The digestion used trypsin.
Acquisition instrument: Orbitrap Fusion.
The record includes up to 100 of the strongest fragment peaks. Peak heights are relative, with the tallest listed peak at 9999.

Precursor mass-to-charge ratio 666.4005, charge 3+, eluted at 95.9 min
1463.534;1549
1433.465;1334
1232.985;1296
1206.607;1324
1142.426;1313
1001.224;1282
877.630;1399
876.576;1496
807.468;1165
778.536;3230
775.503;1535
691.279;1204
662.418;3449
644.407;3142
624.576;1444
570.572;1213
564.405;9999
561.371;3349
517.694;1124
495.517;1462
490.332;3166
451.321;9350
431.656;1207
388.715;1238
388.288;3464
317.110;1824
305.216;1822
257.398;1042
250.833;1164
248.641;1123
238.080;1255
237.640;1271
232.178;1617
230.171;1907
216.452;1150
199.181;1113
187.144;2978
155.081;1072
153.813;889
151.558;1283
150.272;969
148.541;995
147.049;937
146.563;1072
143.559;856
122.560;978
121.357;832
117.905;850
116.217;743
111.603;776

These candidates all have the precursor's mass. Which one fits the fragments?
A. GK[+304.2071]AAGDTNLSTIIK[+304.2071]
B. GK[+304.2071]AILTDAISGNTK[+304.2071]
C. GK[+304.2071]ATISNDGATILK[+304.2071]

(C)
Matched b and y ions stand at 5 for A, 3 for B and 7 for C.

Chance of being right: 0.99
Matched peaks: 305.22 whole tag; 317.11 int SND; 451.32 y1+; 490.33 b2+; 561.37 b3+; 564.41 y2+; 644.41 b4-H2O+; 662.42 b4+; 775.50 b5+; 778.54 y4+